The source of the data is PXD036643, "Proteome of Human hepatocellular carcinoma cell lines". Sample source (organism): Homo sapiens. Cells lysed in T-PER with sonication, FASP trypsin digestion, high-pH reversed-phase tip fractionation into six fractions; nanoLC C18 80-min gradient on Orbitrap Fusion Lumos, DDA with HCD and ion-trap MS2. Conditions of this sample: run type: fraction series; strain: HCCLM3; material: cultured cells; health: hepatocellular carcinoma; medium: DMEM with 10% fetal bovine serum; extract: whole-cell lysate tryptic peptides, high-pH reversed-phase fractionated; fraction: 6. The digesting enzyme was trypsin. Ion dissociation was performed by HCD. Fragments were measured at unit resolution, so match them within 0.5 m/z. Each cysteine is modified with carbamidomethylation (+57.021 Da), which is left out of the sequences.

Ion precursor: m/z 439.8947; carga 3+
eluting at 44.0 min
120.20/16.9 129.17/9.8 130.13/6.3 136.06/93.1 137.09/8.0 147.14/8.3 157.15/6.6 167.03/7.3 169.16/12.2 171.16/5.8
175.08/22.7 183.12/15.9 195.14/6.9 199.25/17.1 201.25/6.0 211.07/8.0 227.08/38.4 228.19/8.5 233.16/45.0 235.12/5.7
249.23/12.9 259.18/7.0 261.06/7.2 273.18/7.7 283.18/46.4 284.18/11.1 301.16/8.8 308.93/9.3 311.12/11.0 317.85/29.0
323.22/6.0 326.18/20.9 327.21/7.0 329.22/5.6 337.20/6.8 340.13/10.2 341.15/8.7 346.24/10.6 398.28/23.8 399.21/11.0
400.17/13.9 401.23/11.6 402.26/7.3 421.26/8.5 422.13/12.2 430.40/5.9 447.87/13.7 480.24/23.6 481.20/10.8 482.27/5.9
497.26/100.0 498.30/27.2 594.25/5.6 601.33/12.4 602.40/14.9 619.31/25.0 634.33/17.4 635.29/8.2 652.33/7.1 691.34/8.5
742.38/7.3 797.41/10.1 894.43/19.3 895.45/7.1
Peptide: YFLPYHPPQR, probability 99%
PTMs: none | Chemical formula: C65H88N16O14 | Precursor error: -3.3 ppm | Backbone bonds with an ion: 7 of 9 | Protein: Caspase recruitment domain-containing protein 11 (CARD11, Q9BXL7) | Measured neutral mass: 1316.662 Da
Fragment assignments: 120.20 [immonium F], 136.06 [immonium Y], 157.15 [y1-H2O], 175.08 [y1], 249.23 [y4++], 283.18 [a2], 311.12 [b2], 317.85 [y5++], 400.17 [y3], 447.87 [y7++], 480.24 [y4-NH3], 497.26 [y4], 498.30 [y4 M+1], 634.33 [y5], 635.29 [y5 M+1], 797.41 [y6], 894.43 [y7], 895.45 [y7 M+1]